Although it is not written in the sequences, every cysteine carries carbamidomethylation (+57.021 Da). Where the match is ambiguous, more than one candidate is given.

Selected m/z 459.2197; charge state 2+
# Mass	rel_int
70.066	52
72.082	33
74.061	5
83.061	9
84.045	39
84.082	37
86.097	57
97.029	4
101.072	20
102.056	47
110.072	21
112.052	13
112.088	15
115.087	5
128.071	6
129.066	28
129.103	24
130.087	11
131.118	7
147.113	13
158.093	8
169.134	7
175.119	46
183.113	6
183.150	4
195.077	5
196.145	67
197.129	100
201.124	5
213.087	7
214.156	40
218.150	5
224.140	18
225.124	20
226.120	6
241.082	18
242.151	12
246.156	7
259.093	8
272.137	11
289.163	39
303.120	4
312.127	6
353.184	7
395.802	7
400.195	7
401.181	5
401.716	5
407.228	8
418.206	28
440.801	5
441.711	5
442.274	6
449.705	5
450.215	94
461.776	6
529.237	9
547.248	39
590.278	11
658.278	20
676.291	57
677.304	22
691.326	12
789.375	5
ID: QIEEENR, 0.98
Matched intensity: 53%; Backbone bonds with an ion: 6 of 6; Residues the ladder does not order: none
Assigned peaks: 175.119 (y1); 289.163 (y2); 418.206 (y3); 547.248 (y4); 676.291 (y5); 789.375 (y6); 242.151 (b2); 158.093 (y1-NH3); 272.137 (y2-NH3); 400.195 (y3-H2O); 401.181 (y3-NH3); 529.237 (y4-H2O); 658.278 (y5-H2O); 224.140 (b2-H2O); 225.124 (b2-NH3); 353.184 (b3-H2O); 101.072 (a1); 214.156 (a2); 450.215 (precursor-H2O++); 241.082 (int. EE-H2O); 259.093 (int. EE); 84.045 (imm. E-H2O); 86.097 (imm. L/I); 102.056 (imm. E); 112.088 (imm. R-NH3)

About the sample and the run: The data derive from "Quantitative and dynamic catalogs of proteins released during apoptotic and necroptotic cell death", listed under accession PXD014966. The analysed material came from Homo sapiens. Sample conditions: time: 7 h; method: label-free. Enzyme used for proteolysis: trypsin. Fragmentation mode: HCD.